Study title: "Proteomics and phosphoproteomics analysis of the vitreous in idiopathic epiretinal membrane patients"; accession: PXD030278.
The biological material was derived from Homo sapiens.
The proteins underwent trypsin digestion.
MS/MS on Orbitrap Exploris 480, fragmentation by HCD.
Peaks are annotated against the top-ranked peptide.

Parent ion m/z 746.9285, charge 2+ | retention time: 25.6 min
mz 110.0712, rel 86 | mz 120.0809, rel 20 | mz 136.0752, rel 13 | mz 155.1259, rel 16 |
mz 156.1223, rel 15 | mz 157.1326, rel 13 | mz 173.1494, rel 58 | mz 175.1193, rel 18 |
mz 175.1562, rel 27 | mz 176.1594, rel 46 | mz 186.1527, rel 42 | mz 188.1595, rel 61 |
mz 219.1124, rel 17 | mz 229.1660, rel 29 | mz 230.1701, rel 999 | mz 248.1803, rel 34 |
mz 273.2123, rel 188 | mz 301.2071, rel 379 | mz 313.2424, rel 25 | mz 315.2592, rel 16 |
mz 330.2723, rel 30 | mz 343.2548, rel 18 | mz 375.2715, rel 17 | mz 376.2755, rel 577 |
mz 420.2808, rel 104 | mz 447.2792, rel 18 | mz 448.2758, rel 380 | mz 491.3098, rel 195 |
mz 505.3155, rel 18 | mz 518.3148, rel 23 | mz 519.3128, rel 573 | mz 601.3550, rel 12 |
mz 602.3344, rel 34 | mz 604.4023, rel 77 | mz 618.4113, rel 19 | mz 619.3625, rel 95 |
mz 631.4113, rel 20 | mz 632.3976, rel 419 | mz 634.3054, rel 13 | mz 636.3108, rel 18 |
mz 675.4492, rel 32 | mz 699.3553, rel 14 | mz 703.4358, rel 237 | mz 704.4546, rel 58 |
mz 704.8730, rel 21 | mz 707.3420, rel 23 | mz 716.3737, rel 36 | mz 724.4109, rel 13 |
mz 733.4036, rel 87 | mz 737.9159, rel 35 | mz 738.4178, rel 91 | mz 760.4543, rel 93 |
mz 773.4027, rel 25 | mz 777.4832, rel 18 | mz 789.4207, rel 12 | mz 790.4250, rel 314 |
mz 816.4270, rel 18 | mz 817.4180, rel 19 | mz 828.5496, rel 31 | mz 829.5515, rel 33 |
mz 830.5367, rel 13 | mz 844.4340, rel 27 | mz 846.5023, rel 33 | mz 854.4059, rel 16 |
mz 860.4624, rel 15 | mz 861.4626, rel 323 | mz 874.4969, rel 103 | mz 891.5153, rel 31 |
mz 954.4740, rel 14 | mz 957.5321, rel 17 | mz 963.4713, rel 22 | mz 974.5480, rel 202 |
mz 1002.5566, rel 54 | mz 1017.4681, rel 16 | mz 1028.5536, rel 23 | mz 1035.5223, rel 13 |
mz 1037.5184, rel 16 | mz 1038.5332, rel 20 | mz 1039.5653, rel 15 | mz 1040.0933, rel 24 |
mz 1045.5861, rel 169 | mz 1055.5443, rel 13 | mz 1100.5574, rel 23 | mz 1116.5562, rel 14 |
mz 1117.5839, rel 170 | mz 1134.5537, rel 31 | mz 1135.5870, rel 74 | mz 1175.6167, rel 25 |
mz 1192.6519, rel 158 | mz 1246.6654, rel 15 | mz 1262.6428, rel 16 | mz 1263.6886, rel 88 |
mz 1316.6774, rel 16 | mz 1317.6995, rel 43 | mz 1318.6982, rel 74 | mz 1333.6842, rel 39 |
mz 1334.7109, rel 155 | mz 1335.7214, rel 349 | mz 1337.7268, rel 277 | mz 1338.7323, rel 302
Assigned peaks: 120.0809 imm. F, 219.1124 int FA, 230.1701 tag ion, 273.2123 a1, 301.2071 b1, 376.2755 y1, 420.2808 a2, 448.2758 b2, 519.3128 b3, 601.3550 y3-H2O, 602.3344 y3-NH3, 604.4023 a4, 619.3625 y3, 632.3976 b4, 703.4358 b5, 716.3737 y4-NH3, 733.4036 y4, 738.4178 precursor-NH3^2+, 760.4543 b6, 773.4027 y5-NH3, 790.4250 y5, 844.4340 y6-NH3, 846.5023 a7, 861.4626 y6, 874.4969 b7, 974.5480 y7, 1002.5566 b8, 1028.5536 y8-NH3, 1045.5861 y8, 1100.5574 b9-NH3, 1117.5839 b9, 1175.6167 y9-NH3, 1192.6519 y9
Putative peptide: [TMT6plex]-AFALAGNQDK[TMT6plex]
How sure: 0.99
Elemental formula: C61[13C]8H111N15[15N]2O19 | Calculated mass: 1491.8451 Da | Mass error: -1.8 ppm | Matched intensity: 67% | Cleavages seen: 9 of 9 | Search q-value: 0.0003 | Protein's organism: Homo sapiens | Termini: one end was not made by the enzyme | Residues the ladder does not order: none